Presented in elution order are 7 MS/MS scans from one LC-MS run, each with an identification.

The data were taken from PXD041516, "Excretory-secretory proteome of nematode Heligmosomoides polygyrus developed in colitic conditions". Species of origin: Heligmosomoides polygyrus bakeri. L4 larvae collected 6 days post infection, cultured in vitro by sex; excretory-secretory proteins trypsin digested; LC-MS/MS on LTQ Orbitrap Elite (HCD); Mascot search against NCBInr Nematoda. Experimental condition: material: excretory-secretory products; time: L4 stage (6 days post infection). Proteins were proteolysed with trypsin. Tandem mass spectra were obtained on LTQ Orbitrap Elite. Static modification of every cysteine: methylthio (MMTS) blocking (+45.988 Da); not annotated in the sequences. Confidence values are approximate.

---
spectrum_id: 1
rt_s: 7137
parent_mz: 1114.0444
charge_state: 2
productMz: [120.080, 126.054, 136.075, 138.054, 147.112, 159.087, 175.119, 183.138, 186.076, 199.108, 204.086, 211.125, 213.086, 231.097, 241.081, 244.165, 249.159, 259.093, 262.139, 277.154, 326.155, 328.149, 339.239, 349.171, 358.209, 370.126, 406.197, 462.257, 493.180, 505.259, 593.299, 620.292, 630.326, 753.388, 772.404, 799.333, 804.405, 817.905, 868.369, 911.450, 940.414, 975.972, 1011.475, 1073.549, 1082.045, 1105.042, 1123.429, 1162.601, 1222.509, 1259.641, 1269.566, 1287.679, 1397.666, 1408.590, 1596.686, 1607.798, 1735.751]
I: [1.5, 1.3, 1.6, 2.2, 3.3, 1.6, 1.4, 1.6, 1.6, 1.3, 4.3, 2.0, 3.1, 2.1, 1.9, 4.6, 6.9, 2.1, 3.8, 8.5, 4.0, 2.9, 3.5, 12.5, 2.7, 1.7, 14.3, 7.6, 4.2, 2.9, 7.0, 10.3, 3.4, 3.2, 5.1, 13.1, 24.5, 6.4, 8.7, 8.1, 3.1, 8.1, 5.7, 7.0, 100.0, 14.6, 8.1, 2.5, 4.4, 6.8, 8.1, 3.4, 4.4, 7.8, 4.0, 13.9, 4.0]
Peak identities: 147.112: y(1), 262.139: y(2), 349.171: y(3), 462.257: y(4), 593.299: y(5), 940.414: y(8), 1269.566: y(11), 1397.666: y(12), 1607.798: y(14), 804.405: y(14)++, 911.450: y(16)++, 975.972: y(17)++, 277.154: b(2), 406.197: b(3), 505.259: b(4), 620.292: b(5), 1073.549: b(9), 1287.679: b(11), 753.388: b(13)++, 817.905: b(14)++, 772.404: y(14)-CH4SO++, 249.159: a(2), 1082.045: precursor-CH4SO++, 1105.042: precursor-H2O++, 213.086: int. DP, 339.239: int. PLK, 136.075: immonium Y
First choice: LYEVDPLKDTLM[+15.9949]AEMLSDK
Probability correct: 99%

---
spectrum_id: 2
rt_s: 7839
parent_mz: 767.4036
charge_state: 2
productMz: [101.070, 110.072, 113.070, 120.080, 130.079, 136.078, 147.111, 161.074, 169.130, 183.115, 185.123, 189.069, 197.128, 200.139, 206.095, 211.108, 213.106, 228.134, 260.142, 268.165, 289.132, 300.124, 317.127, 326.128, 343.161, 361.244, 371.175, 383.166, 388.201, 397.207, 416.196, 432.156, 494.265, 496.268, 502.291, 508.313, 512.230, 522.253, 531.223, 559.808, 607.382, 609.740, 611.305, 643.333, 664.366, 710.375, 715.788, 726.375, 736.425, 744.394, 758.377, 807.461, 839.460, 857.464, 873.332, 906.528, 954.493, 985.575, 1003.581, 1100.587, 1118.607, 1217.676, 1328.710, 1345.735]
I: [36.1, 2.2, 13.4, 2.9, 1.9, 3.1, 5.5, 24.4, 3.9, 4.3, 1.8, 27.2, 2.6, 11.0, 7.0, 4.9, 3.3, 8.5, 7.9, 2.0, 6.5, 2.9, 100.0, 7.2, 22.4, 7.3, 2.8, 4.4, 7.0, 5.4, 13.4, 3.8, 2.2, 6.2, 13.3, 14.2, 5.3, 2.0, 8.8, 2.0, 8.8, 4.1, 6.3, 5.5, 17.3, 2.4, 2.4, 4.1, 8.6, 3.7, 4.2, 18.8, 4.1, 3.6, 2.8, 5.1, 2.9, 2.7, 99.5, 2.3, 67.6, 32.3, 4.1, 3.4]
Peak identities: 147.111: y(1), 361.244: y(3), 508.313: y(4), 607.382: y(5), 736.425: y(6), 807.461: y(7), 906.528: y(8), 1003.581: y(9), 502.291: y(9)++, 1118.607: y(10), 559.808: y(10)++, 1217.676: y(11), 1345.735: y(12), 189.069: b(2), 317.127: b(3), 416.196: b(4), 531.223: b(5), 985.575: y(9)-H2O, 1328.710: y(12)-NH3, 664.366: y(12)-H2O++, 161.074: a(2), 289.132: a(3), 388.201: a(4), 197.128: int. PV, 200.139: int. QV-CO, 228.134: int. QV, 268.165: int. PVA, 343.161: int. QVD, 397.207: int. PVAE, 101.070: immonium Q, 120.080: immonium F
First choice: GMQVDPVAEVFTLK
Probability correct: 99%

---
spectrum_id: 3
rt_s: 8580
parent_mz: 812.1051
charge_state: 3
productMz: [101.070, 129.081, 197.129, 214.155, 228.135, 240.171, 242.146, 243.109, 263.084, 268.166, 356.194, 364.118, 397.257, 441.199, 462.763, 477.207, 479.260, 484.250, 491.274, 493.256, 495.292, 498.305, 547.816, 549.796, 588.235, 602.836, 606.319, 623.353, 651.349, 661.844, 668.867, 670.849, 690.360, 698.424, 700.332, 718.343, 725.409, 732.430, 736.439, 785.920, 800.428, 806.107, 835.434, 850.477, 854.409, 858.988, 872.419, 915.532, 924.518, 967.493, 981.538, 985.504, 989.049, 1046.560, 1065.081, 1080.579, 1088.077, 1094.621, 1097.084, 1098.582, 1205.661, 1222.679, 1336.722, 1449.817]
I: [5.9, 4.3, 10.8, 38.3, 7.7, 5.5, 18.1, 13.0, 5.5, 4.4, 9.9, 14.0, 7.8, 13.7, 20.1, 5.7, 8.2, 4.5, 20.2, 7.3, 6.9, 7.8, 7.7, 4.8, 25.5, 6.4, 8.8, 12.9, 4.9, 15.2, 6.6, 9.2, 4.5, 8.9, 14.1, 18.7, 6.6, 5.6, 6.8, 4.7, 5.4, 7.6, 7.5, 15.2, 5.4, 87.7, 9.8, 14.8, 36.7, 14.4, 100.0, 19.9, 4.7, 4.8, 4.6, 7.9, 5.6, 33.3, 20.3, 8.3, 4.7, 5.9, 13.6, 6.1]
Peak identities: 397.257: y(3), 498.305: y(4), 698.424: y(6), 924.518: y(8), 462.763: y(8)++, 981.538: y(9), 491.274: y(9)++, 1094.621: y(10), 547.816: y(10)++, 1222.679: y(11), 1336.722: y(12), 668.867: y(12)++, 1449.817: y(13), 725.409: y(13)++, 858.988: y(16)++, 915.532: y(17)++, 989.049: y(18)++, 1046.560: y(19)++, 1097.084: y(20)++, 718.343: b(6), 872.419: b(8), 985.504: b(9), 1098.582: b(10), 1205.661: y(11)-NH3, 602.836: y(11)-H2O++, 850.477: y(16)-NH3++, 1065.081: y(20)-CH4SO++, 441.199: b(4)-NH3, 588.235: b(5)-NH3, 700.332: b(6)-H2O, 854.409: b(8)-H2O, 967.493: b(9)-H2O, 1080.579: b(10)-H2O, 101.070: a(1), 214.155: a(2), 806.107: precursor-H2O+++, 228.135: int. LN, 243.109: int. NQ, 268.166: int. LPG, 356.194: int. LNQ, 364.118: int. TDM[+15.9949], 495.292: int. PGILN, 623.353: int. PGILNQ
First choice: QITDM[+15.9949]LPGILNQLGPESLTHLK
Probability correct: 99%

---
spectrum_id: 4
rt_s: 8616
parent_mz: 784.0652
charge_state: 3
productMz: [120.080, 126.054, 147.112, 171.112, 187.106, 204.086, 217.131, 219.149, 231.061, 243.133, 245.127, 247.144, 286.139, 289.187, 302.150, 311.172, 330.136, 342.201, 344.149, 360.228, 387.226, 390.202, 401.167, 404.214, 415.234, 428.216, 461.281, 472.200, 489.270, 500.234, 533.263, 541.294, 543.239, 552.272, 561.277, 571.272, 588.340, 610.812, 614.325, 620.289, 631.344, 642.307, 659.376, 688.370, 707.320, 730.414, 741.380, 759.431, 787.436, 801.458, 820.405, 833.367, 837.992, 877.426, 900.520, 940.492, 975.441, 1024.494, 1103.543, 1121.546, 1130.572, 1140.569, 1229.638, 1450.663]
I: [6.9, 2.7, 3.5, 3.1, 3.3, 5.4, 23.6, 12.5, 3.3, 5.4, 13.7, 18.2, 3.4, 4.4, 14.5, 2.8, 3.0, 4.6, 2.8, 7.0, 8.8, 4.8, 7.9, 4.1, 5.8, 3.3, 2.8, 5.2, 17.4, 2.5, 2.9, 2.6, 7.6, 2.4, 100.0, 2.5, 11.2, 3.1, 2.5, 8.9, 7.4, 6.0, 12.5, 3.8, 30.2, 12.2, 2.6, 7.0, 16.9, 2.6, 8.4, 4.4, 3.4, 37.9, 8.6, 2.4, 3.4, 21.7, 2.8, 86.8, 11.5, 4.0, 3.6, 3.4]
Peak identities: 147.112: y(1), 289.187: y(3), 404.214: y(4), 620.289: y(6), 707.320: y(7), 820.405: y(8), 877.426: y(9), 1024.494: y(10), 1121.546: y(11), 561.277: y(11)++, 610.812: y(12)++, 1450.663: y(14), 247.144: b(2), 360.228: b(3), 489.270: b(4), 588.340: b(5), 659.376: b(6), 730.414: b(7), 787.436: b(8), 900.520: b(9), 1130.572: b(11), 1229.638: b(12), 1103.543: y(11)-H2O, 552.272: y(11)-H2O++, 219.149: a(2), 171.112: int. VA, 231.061: int. DD, 243.133: int. LE, 245.127: int. PF, 286.139: int. GID, 302.150: int. PFG, 342.201: int. LEV, 390.202: int. FLE, 401.167: int. GIDD, 415.234: int. PFGI, 120.080: immonium F
First choice: VFLEVAAGIDDVPFGISSEDAAK
Probability correct: 99%

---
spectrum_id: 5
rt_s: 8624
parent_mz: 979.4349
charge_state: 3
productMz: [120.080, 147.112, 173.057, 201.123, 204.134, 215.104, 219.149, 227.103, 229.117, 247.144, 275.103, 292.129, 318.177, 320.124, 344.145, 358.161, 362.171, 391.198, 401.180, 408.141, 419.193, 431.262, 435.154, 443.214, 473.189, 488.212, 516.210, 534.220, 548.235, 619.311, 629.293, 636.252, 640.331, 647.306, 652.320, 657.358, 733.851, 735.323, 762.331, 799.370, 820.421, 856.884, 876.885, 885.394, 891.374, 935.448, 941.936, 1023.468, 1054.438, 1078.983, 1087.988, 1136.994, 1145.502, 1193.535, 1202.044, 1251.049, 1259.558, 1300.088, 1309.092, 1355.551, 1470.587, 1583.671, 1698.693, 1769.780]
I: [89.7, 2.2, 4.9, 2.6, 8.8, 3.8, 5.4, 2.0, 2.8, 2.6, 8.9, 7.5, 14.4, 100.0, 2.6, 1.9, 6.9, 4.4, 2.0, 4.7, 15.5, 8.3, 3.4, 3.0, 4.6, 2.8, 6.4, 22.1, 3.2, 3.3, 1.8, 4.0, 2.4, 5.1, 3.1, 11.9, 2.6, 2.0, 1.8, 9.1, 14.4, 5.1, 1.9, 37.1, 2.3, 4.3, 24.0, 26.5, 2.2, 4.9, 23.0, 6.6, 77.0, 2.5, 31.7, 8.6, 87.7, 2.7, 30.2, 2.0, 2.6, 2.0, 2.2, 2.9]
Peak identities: 147.112: y(1), 204.134: y(2), 318.177: y(3), 431.262: y(4), 657.358: y(6), 820.421: y(7), 935.448: y(8), 652.320: y(11)++, 733.851: y(12)++, 799.370: y(13)++, 856.884: y(14)++, 1769.780: y(15), 885.394: y(15)++, 941.936: y(16)++, 1023.468: y(17)++, 1087.988: y(18)++, 1145.502: y(19)++, 1202.044: y(20)++, 1259.558: y(21)++, 1309.092: y(22)++, 173.057: b(2), 320.124: b(3), 419.193: b(4), 534.220: b(5), 647.306: b(6), 762.331: b(7), 891.374: b(8), 1054.438: b(9), 640.331: y(6)-NH3, 876.885: y(15)-NH3++, 1078.983: y(18)-H2O++, 1136.994: y(19)-NH3++, 1193.535: y(20)-NH3++, 1251.049: y(21)-NH3++, 1300.088: y(22)-H2O++, 401.180: b(4)-H2O, 516.210: b(5)-H2O, 629.293: b(6)-H2O, 292.129: a(3), 391.198: a(4), 619.311: a(6), 201.123: int. DI-CO, 215.104: int. VD, 219.149: int. FV-CO, 227.103: int. PE, 229.117: int. DI, 247.144: int. FV, 344.145: int. DID, 358.161: int. IDE, 362.171: int. FVD, 408.141: int. DEY, 443.214: int. VDID, 473.189: int. DIDE, 120.080: immonium F
First choice: DGFVDIDEYIGDMYRPDDYPELNGK
Probability correct: 99%

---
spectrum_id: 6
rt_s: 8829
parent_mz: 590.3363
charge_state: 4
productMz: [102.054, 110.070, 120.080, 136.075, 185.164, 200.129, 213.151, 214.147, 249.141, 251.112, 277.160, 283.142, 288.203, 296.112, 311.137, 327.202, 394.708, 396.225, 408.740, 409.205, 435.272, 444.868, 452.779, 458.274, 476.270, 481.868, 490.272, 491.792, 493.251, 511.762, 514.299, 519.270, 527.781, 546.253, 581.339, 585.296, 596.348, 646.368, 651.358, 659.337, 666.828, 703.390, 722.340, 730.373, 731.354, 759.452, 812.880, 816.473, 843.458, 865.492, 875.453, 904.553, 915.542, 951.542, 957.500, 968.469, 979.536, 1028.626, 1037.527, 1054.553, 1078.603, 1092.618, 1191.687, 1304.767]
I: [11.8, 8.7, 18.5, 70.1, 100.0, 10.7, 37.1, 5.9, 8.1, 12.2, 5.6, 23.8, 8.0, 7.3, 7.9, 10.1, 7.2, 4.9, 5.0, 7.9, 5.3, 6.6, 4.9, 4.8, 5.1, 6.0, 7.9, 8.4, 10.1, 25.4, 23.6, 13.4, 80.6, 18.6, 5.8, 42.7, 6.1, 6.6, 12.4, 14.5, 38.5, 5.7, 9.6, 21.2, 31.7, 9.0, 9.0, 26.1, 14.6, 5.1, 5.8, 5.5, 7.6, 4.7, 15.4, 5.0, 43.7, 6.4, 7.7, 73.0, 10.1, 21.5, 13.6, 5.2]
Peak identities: 296.112: y(2), 546.253: y(4), 659.337: y(5), 730.373: y(6), 843.458: y(7), 957.500: y(8), 1054.553: y(9), 527.781: y(9)++, 327.202: b(3), 915.542: b(8), 458.274: b(8)++, 1028.626: b(9), 1191.687: b(10), 596.348: b(10)++, 1304.767: b(11), 1037.527: y(9)-NH3, 519.270: y(9)-NH3++, 185.164: a(2), 396.225: int. PNLA, 435.272: int. LAIH, 493.251: int. NIQH, 646.368: int. PNLAIH, 110.070: immonium H, 136.075: immonium Y
First choice: LVNIQHPILYIPNLAIHLCK
Probability correct: 99%

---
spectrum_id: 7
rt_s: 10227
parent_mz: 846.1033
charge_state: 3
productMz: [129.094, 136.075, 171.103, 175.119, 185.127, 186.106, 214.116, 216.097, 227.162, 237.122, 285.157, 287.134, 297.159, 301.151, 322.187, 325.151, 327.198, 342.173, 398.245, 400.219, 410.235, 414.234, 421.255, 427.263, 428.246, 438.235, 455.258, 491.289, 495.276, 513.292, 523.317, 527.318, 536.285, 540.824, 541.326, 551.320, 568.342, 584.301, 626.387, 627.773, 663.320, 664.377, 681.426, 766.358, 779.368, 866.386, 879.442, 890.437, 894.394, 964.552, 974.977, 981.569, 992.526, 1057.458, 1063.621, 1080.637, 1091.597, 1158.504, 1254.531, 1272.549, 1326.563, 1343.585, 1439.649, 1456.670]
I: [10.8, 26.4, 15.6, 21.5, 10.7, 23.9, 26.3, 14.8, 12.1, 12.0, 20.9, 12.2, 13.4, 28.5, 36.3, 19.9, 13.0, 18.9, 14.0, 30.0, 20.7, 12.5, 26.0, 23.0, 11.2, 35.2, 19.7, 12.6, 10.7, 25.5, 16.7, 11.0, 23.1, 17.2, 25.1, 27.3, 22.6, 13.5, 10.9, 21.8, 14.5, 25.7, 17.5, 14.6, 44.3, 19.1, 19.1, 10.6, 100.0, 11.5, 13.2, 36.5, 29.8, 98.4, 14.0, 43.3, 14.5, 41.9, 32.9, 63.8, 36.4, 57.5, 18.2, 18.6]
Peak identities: 175.119: y(1), 322.187: y(2), 421.255: y(3), 536.285: y(4), 779.368: y(6), 894.394: y(7), 1057.458: y(8), 1158.504: y(9), 1272.549: y(10), 1343.585: y(11), 1456.670: y(12), 285.157: b(3), 342.173: b(4), 455.258: b(5), 568.342: b(6), 681.426: b(7), 981.569: b(10), 1080.637: b(11), 1254.531: y(10)-H2O, 627.773: y(10)-H2O++, 1326.563: y(11)-NH3, 1439.649: y(12)-NH3, 325.151: b(4)-NH3, 438.235: b(5)-NH3, 551.320: b(6)-NH3, 964.552: b(10)-NH3, 1063.621: b(11)-NH3, 427.263: a(5), 185.127: int. LA, 216.097: int. NT, 287.134: int. ANT, 301.151: int. SVN, 400.219: int. SVNV, 414.234: int. LSVN, 136.075: immonium Y
First choice: LGNGLLLSVNVLANTYDNEDVFR
Probability correct: 99%